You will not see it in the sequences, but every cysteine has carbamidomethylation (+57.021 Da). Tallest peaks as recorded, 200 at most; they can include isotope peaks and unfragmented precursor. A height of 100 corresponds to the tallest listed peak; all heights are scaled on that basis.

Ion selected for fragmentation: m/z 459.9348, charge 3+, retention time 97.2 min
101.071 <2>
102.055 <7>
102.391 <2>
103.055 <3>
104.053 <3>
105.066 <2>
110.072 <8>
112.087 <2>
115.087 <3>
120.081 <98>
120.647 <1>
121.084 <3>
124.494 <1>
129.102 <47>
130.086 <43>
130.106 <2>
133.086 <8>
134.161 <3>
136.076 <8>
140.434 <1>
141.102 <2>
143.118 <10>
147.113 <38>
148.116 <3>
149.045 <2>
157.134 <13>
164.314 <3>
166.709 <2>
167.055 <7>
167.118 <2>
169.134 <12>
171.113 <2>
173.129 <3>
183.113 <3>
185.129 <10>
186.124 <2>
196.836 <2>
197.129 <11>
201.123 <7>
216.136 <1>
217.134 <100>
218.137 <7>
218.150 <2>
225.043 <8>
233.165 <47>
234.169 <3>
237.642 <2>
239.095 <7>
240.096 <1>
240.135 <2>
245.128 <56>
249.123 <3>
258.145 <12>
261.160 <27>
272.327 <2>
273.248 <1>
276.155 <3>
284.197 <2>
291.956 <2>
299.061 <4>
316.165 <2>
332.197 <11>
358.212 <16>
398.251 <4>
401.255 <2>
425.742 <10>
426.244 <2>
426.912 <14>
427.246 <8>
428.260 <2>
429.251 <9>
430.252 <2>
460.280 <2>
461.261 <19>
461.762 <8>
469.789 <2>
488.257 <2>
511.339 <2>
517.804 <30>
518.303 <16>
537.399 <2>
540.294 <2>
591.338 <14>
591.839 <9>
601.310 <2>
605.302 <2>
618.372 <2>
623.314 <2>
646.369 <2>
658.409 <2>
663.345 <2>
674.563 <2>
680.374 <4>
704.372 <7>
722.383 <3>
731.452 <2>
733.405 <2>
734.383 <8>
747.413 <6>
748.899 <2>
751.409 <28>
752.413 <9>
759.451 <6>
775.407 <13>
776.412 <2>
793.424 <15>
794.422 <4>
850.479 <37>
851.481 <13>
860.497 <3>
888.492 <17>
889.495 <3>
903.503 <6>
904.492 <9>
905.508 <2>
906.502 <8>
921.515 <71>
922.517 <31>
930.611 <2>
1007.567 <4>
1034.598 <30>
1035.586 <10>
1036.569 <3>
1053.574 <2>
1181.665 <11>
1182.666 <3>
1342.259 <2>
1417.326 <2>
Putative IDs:
- VPFLAVARTFEK, confident
Modified residues: none
Elemental formula: C66H104N16O16
Mass error: +0.7 ppm
Explained intensity: 77%
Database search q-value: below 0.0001
Organism: Mus musculus
Measured neutral mass: 1376.783 Da
Residues the ladder does not order: R8-F10
Identified fragments: 102.055 immonium E, 112.087 immonium R-NH3, 120.081 immonium F, 121.084 immonium F M+1, 129.102 y1-H2O, 130.086 y1-NH3, 130.106 y1-H2O M+1, 143.118 int. AV-CO, 147.113 y1, 148.116 y1 M+1, 157.134 int. LA-CO, 169.134 a2, 171.113 int. AV, 185.129 int. LA, 197.129 b2, 217.134 int. PF-CO, 218.137 int. PF-CO M+1, 233.165 int. FL-CO, 234.169 int. FL-CO M+1, 245.128 int. PF, 249.123 int. TF, 258.145 y2-H2O, 261.160 int. FL, 276.155 y2, 284.197 int. LAV, 332.197 int. FLA, 358.212 int. PFL, 398.251 int. AVAR, 425.742 y7²⁺, 426.244 y7²⁺ M+1, 426.912 y11³⁺, 427.246 y11³⁺ M+1, 428.260 int. VART, 429.251 int. PFLA, 430.252 int. PFLA M+1, 517.804 y9²⁺, 518.303 y9²⁺ M+1, 591.338 y10²⁺, 591.839 y10²⁺ M+1, 663.345 y5-NH3, 680.374 y5, 733.405 y6-H2O, 734.383 y6-NH3, 751.409 y6, 752.413 y6 M+1, 850.479 y7, 851.481 y7 M+1, 903.503 y8-H2O, 904.492 y8-NH3, 921.515 y8, 922.517 y8 M+1, 1034.598 y9, 1181.665 y10, 1182.666 y10 M+1

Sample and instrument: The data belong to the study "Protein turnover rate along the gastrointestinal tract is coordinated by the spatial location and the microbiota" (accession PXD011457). Sample organism: Mus musculus. Sample conditions: fraction: SAX fraction pH 11. Proteolysis was carried out with trypsin. These are HCD spectra.